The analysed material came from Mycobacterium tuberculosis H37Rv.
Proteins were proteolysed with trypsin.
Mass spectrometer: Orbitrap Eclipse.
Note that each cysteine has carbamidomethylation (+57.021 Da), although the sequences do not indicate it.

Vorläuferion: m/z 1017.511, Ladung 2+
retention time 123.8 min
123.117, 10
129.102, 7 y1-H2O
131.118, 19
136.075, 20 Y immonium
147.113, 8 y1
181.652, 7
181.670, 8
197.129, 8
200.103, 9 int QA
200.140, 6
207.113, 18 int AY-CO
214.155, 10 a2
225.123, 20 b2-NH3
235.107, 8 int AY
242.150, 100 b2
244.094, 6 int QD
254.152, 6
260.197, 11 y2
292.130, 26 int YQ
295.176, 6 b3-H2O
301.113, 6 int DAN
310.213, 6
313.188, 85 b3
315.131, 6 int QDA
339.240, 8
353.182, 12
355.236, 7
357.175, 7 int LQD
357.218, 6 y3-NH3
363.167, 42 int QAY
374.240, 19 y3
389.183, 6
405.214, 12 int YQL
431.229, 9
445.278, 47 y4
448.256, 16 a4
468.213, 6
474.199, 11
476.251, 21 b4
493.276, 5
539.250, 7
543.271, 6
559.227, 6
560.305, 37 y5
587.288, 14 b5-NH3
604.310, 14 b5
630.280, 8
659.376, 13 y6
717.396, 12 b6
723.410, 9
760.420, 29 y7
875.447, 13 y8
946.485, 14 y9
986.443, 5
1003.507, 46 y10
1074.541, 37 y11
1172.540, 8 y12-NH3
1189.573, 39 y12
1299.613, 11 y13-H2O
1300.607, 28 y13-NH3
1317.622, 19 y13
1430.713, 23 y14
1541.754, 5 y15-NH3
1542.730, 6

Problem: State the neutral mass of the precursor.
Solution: Subtract 1.00728 from the m/z and multiply the result by 2: 2033.007 Da.

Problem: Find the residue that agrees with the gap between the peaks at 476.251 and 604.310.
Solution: The spacing comes out at 128.059. That corresponds to glutamine (Q), residue mass 128.059.

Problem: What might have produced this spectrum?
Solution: LQAYQLQDAGADTVDANLK (99%)

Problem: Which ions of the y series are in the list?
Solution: y1, y2, y3, y4, y5, y6, y7, y8, y9, y10, y11, y12, y13 and y14.

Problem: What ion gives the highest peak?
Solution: The peak at m/z 242.150 is assigned to b2, which represents the first 2 residues (LQ), charge 1+.

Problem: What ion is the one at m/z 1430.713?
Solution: The signal at m/z 1430.713 corresponds to y14, namely the last 14 residues (LQDAGADTVDANLK), charge 1+.

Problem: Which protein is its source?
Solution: Riboflavin biosynthesis protein RibBA (ribBA, P9WHF1), residues 313 to 331.